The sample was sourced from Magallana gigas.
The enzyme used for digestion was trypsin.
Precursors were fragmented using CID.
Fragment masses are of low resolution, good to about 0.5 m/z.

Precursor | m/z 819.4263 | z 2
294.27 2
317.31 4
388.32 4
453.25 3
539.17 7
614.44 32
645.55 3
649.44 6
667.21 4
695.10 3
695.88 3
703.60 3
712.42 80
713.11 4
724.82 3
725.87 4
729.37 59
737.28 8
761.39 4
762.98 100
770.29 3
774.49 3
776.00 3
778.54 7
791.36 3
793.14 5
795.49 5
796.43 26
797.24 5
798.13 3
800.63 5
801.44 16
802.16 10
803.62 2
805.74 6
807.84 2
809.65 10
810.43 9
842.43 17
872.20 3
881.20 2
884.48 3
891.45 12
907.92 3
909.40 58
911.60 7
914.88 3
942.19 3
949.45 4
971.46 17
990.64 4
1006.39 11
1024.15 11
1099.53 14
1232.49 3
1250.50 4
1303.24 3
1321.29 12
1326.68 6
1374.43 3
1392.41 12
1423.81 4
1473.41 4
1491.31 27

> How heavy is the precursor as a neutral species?
Evaluating 2 × (m/z − 1.00728) gives 1636.838 Da.

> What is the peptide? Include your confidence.
(+42.01)-ATPNLQEIDPEAAVK
How sure: 99%
Lower-ranked matches: none

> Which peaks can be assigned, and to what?
b3-H2O = 294.27; y3 = 317.31; y4 = 388.32; b5 = 539.17; y6 = 614.44; b6-H2O = 649.44; b6 = 667.21; y13^2 = 712.42; y7 = 729.37; y14^2 = 762.98; b7 = 796.43; b7+i = 797.24; y8 = 842.43; b8-H2O = 891.45; b8 = 909.40; y9 = 971.46; b9-H2O = 1006.39; y10 = 1099.53; b11-H2O = 1232.49; b11 = 1250.50; b12 = 1321.29; y12 = 1326.68; b13 = 1392.41; y13 = 1423.81

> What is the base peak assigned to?
m/z 762.98 is y14^2: the last 14 residues (TPNLQEIDPEAAVK), charge 2+.

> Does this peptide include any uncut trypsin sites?
None.